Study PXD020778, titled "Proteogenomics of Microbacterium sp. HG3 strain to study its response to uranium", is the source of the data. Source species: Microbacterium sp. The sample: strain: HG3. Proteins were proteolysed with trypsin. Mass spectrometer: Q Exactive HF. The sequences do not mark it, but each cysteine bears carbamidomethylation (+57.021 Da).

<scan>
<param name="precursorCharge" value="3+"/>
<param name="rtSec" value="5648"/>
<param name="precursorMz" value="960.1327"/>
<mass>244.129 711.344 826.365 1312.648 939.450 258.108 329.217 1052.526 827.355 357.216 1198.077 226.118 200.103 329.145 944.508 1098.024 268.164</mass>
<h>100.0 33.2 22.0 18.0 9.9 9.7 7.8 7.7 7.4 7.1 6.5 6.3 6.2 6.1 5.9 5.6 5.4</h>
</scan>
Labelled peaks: 711.344 -> y6, 826.365 -> y7 +D, 939.450 -> y8 +I, 1052.526 -> y9 +L, 1312.648 -> y11 +PY, 244.129 -> b3 +TAA, 357.216 -> b4 +L, 226.118 -> b3-H2O, 329.217 -> a4, 200.103 -> int QA, 258.108 -> int QE, 329.145 -> int QEA
What it could be:
1) TAALQEAGGWYDRFPYLIDQASYSR (0.90)
Elemental formula: C131H188N34O40 | Monoisotopic mass: 2877.3722 Da | Mass error: +1.4 ppm | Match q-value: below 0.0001 | Neutral mass: 2877.376 Da